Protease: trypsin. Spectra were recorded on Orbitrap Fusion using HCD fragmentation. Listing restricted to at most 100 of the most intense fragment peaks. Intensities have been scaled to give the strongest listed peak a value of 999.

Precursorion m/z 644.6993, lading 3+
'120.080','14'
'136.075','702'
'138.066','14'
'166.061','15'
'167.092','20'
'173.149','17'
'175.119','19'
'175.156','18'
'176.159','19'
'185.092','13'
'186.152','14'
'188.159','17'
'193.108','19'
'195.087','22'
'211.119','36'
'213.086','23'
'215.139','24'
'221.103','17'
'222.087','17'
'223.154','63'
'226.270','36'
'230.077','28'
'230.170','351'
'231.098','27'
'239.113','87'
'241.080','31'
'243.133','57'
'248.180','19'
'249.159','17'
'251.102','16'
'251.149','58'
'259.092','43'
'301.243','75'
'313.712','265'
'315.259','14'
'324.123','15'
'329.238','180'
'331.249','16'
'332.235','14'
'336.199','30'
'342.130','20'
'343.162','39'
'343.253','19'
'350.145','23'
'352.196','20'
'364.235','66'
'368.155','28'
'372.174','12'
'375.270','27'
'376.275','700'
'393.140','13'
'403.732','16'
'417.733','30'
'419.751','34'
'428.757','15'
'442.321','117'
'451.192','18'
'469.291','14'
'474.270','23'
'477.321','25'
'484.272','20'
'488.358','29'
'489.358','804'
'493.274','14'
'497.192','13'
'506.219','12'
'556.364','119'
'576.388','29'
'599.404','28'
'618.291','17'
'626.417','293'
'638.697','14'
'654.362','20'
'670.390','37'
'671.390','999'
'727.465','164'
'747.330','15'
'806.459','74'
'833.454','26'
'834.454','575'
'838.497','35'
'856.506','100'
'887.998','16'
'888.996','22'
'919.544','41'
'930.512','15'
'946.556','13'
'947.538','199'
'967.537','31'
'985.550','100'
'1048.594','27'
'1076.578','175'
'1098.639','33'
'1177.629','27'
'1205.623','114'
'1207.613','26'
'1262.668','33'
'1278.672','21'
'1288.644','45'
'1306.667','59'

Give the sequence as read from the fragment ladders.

The precursor m/z of 644.6993 at charge 3+ translates to a neutral mass of 1931.076 Da.

Beginning at water plus a proton (19.018), read the y ions from the C-terminus:
y1 376.275: +357.257 = K(+229.16)
y2 489.358: +113.083 = L/I
y3 626.417: +137.059 = H
y4 727.465: +101.048 = T
y5 856.506: +129.041 = E
y6 985.550: +129.044 = E
y7 1098.639: +113.089 = L/I
What remains between the final y ion and the whole peptide (MH+)? 833.44 = a gap (residues unknown)

b series read N-terminus first; origin at a proton (1.007):
b1 329.238: +328.231 = V with the terminal +229.16
b2 442.321: +113.083 = L/I
b3 556.364: +114.043 = N
b4 671.390: +115.026 = D
b5 834.454: +163.064 = Y
b6 947.538: +113.084 = L/I
b7 1076.578: +129.040 = E
b8 1205.623: +129.045 = E
b9 1306.667: +101.044 = T
The gap from the last b ion to the whole peptide (MH+, less water) is 607.41, which corresponds to a gap (residues unknown)

The match is the peptide [+229.1629]-VLNDYLEETHLK[+229.1629]. Its calculated mass is 1931.077 Da. The masses do not tell L from I, so that choice is not read from the ladders.

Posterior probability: 0.99
Fragment ions: 376.275: y1 +K[+229.1629], 489.358: y2 +L, 626.417: y3 +H, 313.712: y3²⁺, 727.465: y4 +T, 364.235: y4²⁺, 856.506: y5 +E, 428.757: y5²⁺, 985.550: y6 +E, 493.274: y6²⁺, 1098.639: y7 +L, 329.238: b1 +[+229.1629]-V, 442.321: b2 +L, 556.364: b3 +N, 671.390: b4 +D, 834.454: b5 +Y, 947.538: b6 +L, 1076.578: b7 +E, 1205.623: b8 +E, 1306.667: b9 +T, 838.497: y5-H2O, 419.751: y5-H2O²⁺, 967.537: y6-H2O, 484.272: y6-H2O²⁺, 654.362: b4-NH3, 930.512: b6-NH3, 301.243: a1, 806.459: a5, 919.544: a6, 1177.629: a8, 1278.672: a9, 638.697: precursor-H2O³⁺, 211.119: int(TH-CO), 213.086: int(ET-H2O), 215.139: int(LE-CO), 221.103: int(TH-H2O), 223.154: int(HL-CO), 230.077: int(ND), 231.098: int(ET), 239.113: int(TH), 241.080: int(EE-H2O), 243.133: int(LE), 251.149: int(HL), 259.092: int(EE), 343.162: int(LND), 350.145: int(ETH-H2O), 352.196: int(THL), 368.155: int(ETH), 372.174: int(LEE), 393.140: int(NDY), 136.075: immonium Y, 230.170: cleaved tag